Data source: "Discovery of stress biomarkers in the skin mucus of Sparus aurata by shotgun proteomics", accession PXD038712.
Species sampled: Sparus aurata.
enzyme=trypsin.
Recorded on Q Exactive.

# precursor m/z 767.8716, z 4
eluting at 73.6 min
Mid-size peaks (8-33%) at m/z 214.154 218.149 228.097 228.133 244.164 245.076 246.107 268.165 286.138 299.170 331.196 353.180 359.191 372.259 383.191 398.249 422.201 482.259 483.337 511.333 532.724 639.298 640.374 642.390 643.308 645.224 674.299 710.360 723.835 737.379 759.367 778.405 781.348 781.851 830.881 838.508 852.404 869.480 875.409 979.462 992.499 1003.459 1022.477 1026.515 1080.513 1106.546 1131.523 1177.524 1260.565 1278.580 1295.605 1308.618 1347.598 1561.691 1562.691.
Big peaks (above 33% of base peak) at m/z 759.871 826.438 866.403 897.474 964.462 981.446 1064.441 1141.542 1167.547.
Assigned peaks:
b(10) 1141.542
b(7) 826.438
y(18)(2+) 964.462
b(8) 897.474
y(16)(2+) 866.403
b(5) 640.374
y(12) 1347.598
y(2) 244.164
b(9) 1026.515
b(4) 511.333
PVA internal 268.165
b(3) 398.249
y(15)(2+) 830.881
PVAVD internal 482.259
y(14) M+1 1562.691
y(14)(2+) M+1 781.851
y(8) 875.409
y(3) 372.259
y(14)(2+) 781.348
a(8) 869.480
y(14) 1561.691
y(18)(3+) 643.308
y(13)(2+) 723.835
y(10) 1131.523
AVD internal 286.138
ED internal 245.076
a(4) 483.337
y(11) 1260.565
y(9) 1003.459
y(12)(2+) 674.299
DPVA internal 383.191
Candidates, best first:
- RLQIEEGAEDPVAVDVSEQQN[Deamidated]GSEDKPK [0.90]
Modified residues: deamidation on N21 | Chemical formula: C127H206N36O52 | Error: -0.3 ppm | Bonds covered: 18 of 27 | Protein's organism: Sparus aurata